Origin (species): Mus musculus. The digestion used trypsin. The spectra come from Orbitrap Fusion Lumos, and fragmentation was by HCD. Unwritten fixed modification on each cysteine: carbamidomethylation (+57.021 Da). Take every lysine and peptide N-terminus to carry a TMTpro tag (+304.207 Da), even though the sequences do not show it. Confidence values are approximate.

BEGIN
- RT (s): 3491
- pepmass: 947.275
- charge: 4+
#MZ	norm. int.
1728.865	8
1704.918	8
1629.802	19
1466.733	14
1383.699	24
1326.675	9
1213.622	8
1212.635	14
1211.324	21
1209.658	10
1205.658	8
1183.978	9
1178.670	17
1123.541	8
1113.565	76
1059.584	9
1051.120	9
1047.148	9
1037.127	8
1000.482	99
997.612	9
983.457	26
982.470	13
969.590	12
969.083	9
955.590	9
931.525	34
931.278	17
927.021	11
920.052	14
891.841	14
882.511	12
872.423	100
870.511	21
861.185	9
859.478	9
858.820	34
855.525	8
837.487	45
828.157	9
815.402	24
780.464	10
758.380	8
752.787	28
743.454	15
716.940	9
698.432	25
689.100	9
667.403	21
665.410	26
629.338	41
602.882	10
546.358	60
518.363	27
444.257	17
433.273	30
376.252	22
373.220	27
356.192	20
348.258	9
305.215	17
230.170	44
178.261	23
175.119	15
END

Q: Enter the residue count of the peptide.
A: 27 residues in total.

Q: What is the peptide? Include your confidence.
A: {"AGIPKEEVKEVYM[Oxidation]GNVIQGGEGQAPTR": "high, 99%"}

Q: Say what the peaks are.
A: 175.119: y1, 305.215: tag ion, 348.258: a1, 356.192: y3-NH3, 373.220: y3, 376.252: b1, 433.273: b2, 444.257: y4, 518.363: a3, 546.358: b3, 602.882: b6^2, 629.338: y6, 665.410: b10^3, 667.403: b7^2, 698.432: b11^3, 716.940: b8^2, 752.787: b12^3, 758.380: y7, 815.402: y8, 858.820: b15^3, 872.423: y9, 891.841: b16^3, 931.278: precursor-CH4SO^4, 931.525: precursor-CH4SO^4+i, 982.470: y10-H2O, 983.457: y10-NH3, 997.612: b10^2, 1000.482: y10, 1047.148: b11^2, 1113.565: y11, 1212.635: y12, 1326.675: y13, 1383.699: y14, 1466.733: y15-CH4SO, 1629.802: y16-CH4SO, 1728.865: y17-CH4SO

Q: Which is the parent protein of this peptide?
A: Acetyl-CoA acetyltransferase, mitochondrial (Acat1, Q8QZT1), residues 76 to 102.

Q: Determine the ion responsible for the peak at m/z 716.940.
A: The ion at m/z 716.940 is b8^2, corresponding to the first 8 residues (AGIPKEEV), charge 2+.

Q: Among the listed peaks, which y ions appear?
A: y1, y3, y4, y6, y7, y8, y9, y10, y11, y12, y13 and y14.